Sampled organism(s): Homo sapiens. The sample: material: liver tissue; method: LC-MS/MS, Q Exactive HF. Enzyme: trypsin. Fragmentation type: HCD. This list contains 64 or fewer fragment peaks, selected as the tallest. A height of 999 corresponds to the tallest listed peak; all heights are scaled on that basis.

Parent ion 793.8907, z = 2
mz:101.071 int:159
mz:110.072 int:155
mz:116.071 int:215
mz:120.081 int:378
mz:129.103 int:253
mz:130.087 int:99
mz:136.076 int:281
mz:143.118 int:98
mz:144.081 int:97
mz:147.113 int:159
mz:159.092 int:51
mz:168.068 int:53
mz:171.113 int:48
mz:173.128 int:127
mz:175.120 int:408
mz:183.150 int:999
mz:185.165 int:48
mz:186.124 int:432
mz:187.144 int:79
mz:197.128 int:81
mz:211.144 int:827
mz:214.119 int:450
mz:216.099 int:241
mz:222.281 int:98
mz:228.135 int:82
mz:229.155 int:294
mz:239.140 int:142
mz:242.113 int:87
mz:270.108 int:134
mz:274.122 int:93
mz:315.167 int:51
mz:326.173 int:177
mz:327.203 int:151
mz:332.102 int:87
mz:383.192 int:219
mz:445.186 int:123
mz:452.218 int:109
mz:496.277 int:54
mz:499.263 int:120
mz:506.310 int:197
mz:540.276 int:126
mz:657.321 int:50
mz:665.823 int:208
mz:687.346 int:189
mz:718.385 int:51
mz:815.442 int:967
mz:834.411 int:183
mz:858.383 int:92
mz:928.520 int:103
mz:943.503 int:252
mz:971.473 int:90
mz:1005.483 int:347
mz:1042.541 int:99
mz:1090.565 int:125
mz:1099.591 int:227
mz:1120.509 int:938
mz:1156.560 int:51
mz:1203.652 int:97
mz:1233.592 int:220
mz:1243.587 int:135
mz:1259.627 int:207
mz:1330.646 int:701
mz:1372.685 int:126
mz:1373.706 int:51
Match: [Acetyl]-TIPIDGNFFTYTR [0.90]
Modified residues: acetylation on the N-terminus | Formula: C74H107N17O22 | Calculated mass: 1585.7777 Da | Error: -6.8 ppm | Cleavages seen: 8 of 12 | Protein: Aldehyde dehydrogenase 1A1 (ALDH1A1, P00352) | Species: Homo sapiens
Peaks accounted for:
116.071: a1
120.081: F immonium
136.076: Y immonium
175.120: y1
229.155: a2
239.140: b2-18
326.173: internal PID
383.192: internal PIDG
540.276: y4
657.321: y11-17^2
665.823: y11^2
687.346: y5
834.411: y6
1005.483: y8
1120.509: y9
1233.592: y10
1330.646: y11